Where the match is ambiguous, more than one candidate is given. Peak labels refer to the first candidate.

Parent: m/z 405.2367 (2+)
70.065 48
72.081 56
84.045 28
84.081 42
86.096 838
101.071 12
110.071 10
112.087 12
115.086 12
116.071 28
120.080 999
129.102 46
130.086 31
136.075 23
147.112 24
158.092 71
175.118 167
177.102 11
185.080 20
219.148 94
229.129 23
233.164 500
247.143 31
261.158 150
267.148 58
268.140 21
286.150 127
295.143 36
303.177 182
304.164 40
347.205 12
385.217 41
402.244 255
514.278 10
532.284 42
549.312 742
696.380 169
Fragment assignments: y1 +R (175.118), y3 +GA (303.177), y4 +V (402.244), y5 +F (549.312), y6 +F (696.380), b2 +LF (261.158), y1-17 (158.092), y2-17 (229.129), y3-17 (286.150), y4-17 (385.217), y5-17 (532.284), a2 (233.164), internal FV-28 (219.148), internal FV (247.143), internal FF-28 (267.148), internal FF (295.143), internal FVG (304.164), immonium V (72.081), immonium L/I (86.096), immonium R-17 (112.087), immonium F (120.080)
Peptide matches:
1) LFFVGAR: 0.99
Mass error: -0.9 ppm
Matched intensity: 92%
Bond coverage: 5 of 6
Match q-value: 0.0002
Observed mass: 808.459 Da
Order not fixed by the main ion series: G5-A6

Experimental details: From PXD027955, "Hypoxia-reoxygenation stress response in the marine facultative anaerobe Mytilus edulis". The sample under study is from Mytilus edulis. Conditions of this sample: material: digestive gland mitochondria; extract: phosphoprotein enrichment; treatment: normoxic control. The proteins had been digested by trypsin. The peptides were measured on Q Exactive.